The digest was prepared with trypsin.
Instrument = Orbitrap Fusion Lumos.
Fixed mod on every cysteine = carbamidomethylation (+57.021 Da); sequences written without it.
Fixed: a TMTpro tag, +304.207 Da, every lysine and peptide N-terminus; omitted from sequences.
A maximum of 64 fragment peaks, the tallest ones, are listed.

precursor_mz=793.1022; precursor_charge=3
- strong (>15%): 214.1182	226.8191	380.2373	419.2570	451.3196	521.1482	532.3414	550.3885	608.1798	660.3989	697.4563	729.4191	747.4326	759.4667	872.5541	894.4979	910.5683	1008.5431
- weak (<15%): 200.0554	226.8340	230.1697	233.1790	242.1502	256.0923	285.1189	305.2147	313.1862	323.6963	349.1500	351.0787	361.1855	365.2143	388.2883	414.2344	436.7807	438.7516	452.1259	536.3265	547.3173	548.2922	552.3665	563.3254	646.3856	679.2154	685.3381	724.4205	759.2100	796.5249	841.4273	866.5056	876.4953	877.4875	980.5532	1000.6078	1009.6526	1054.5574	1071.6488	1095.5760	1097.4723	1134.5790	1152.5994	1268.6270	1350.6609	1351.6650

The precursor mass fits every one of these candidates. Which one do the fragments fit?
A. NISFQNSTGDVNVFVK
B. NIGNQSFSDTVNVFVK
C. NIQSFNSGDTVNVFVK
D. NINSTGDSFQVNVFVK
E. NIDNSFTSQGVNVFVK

Best fit: C

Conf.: confident
Peak identities: 451.3196 -> y1, 697.4563 -> y3, 550.3885 -> y2, 660.3989 -> b3, 532.3414 -> b2, 747.4326 -> b4, 1008.5431 -> b6, 894.4979 -> b5, 419.2570 -> b1, 910.5683 -> y5, 729.4191 -> b4-H2O, 214.1182 -> int VN, 796.5249 -> y4, 1095.5760 -> b7, 1152.5994 -> b8, 876.4953 -> b5-H2O, 305.2147 -> cleaved tag, 866.5056 -> a5, 414.2344 -> int TVNV, 313.1862 -> int VNV, 349.1500 -> int SFN, 1351.6650 -> b10-H2O 13C, 242.1502 -> int IQ, 1134.5790 -> b8-H2O, 1350.6609 -> b10-H2O, 980.5532 -> a6, 361.1855 -> int NVF